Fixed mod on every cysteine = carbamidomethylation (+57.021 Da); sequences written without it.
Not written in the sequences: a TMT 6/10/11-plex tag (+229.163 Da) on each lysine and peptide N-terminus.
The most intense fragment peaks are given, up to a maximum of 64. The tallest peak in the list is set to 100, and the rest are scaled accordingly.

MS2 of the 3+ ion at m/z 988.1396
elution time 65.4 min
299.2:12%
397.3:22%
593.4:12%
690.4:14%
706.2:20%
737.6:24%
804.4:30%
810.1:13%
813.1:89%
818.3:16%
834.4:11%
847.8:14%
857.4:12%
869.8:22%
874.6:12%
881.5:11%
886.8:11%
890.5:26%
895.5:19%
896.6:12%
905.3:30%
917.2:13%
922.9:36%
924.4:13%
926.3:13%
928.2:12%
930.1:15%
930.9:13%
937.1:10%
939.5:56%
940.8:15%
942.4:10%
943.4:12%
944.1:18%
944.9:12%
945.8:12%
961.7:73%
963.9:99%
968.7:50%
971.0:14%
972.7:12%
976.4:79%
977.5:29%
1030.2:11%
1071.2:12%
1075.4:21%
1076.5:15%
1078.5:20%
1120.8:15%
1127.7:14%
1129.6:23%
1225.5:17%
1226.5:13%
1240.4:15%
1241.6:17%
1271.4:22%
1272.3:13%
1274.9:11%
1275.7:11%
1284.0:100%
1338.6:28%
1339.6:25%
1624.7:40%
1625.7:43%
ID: S[Phospho]PVIGSEVFLPNSNHVASGAGEAEER
Confidence: 90%
Alternatives: none found
Formula: C121[13C]4H198N34[15N]O46P; Theoretical neutral mass: 2961.4072 Da; Intensity explained: 45%; Protein's organism: Homo sapiens; Stretches of unproven order: P2-V3, G5-V8, P11-H15, G19-A20, G21-R26
Fragment assignments: 593.4 b3; 690.4 y6; 706.2 b4; 810.1 b13-H2O^2; 813.1 y16^2; 818.3 y8; 869.8 y17^2; 881.5 b7-H3PO4; 895.5 b15-H3PO4^2; 905.3 y9; 943.4 y18^2; 976.4 y10; 977.5 y10 iso1; 1075.4 y11; 1076.5 y11 iso1; 1078.5 b8; 1225.5 b9; 1226.5 b9 iso1; 1284.0 y25^2; 1338.6 b10; 1339.6 b10 iso1; 1624.7 y16; 1625.7 y16 iso1

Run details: The biological source of the sample is Homo sapiens. Recorded for this sample: strain: HEK293T; material: cells; extract: phosphopeptide enrichment (Fe-NTA); fraction: 6. The protein sample was treated with trypsin for digestion. Measured on Orbitrap Fusion Lumos (CID). Fragment m/z values are accurate only to about 0.5.